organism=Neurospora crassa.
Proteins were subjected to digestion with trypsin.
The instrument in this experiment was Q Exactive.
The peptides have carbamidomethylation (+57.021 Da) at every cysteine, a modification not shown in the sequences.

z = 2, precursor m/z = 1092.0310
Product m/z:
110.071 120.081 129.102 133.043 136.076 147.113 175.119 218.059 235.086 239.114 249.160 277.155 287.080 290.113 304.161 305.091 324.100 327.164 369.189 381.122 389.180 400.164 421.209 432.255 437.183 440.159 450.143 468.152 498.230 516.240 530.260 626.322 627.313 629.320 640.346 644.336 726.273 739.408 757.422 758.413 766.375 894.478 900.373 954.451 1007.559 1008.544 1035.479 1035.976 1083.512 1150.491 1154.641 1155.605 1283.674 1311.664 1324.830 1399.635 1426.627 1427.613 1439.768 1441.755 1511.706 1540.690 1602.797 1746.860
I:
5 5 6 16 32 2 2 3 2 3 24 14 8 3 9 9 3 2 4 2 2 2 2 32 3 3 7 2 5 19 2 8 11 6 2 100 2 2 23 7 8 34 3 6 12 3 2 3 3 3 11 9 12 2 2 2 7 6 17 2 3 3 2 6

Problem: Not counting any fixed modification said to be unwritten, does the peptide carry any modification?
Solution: No modification to report.

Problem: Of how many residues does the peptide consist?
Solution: Its length is 18 residues.

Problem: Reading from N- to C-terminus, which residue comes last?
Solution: Lysine (K).

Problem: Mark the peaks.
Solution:
immonium H	110.071
immonium F	120.081
y1-H2O+	129.102
immonium C(cam)	133.043
immonium Y	136.076
y1+	147.113
internal CG	218.059
a2+	249.160
b2+	277.155
internal CGS-H2O	287.080
internal CGS	305.091
internal YC	324.100
internal PDR	369.189
internal YCG	381.122
y3+	432.255
b3+	437.183
internal YCGS	468.152
internal PDRE	498.230
y4-NH3+	530.260
y5-H2O+	626.322
y5-NH3+	627.313
y5+	644.336
y6-H2O+	739.408
y6+	757.422
y7+	894.478
b16++	954.451
y8+	1007.559
y17++	1035.479
y17++ isotope	1035.976
precursor-NH3++	1083.512
y9+	1154.641
y10+	1283.674
b12+	1426.627
y12+	1439.768
y13+	1602.797
y15+	1746.860

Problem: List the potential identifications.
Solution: {"IYCGSYGVEFIHIPDREK": "99%"}

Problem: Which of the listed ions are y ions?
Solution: y1, y3, y5, y6, y7, y8, y9, y10, y12, y13, y15 and y17.

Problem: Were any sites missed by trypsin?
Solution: The sequence shows 1: after R16.

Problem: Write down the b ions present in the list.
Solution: b2, b3, b12 and b16.

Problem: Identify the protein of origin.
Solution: 2-oxoglutarate dehydrogenase, mitochondrial (tca-7, Q7SC30), residues 379 to 396.